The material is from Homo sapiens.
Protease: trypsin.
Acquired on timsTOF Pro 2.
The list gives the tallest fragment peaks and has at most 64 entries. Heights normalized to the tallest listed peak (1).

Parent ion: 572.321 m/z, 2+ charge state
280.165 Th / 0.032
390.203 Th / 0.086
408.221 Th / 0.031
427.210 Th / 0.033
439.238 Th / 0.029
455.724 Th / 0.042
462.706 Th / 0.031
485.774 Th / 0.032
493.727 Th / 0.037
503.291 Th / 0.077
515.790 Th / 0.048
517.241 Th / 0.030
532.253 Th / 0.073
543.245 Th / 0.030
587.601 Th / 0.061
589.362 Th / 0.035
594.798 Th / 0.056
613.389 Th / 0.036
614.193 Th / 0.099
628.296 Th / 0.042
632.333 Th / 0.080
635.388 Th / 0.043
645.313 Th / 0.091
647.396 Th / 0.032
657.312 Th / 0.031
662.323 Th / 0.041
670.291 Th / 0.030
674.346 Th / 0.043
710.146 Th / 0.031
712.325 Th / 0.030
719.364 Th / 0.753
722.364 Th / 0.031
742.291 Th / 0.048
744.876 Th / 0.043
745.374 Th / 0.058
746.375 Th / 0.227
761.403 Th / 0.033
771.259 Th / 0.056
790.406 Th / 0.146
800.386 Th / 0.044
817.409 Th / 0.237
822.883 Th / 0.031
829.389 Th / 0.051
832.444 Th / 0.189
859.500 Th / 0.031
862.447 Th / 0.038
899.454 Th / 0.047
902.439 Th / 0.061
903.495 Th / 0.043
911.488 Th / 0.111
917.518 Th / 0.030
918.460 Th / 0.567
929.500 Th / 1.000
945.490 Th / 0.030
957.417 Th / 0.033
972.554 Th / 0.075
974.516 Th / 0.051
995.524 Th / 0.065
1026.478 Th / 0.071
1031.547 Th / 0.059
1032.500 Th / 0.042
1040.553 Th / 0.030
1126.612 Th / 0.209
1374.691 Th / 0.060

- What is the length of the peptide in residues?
  10 residues long.

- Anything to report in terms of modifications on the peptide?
  No.

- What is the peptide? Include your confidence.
  LTPLSEISQR [secure, 99%]

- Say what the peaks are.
  390.203 y3, 503.291 y4, 632.333 y5, 719.364 y6, 832.444 y7, 911.488 y8-H2O, 929.500 y8

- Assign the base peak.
  The signal at m/z 929.500 corresponds to y8, namely the last 8 residues (PLSEISQR), charge 1+.

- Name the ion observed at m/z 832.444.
  For m/z 832.444, the assignment is y7: the last 7 residues (LSEISQR), charge 1+.

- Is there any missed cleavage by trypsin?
  None present.

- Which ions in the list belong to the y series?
  y3, y4, y5, y6, y7 and y8.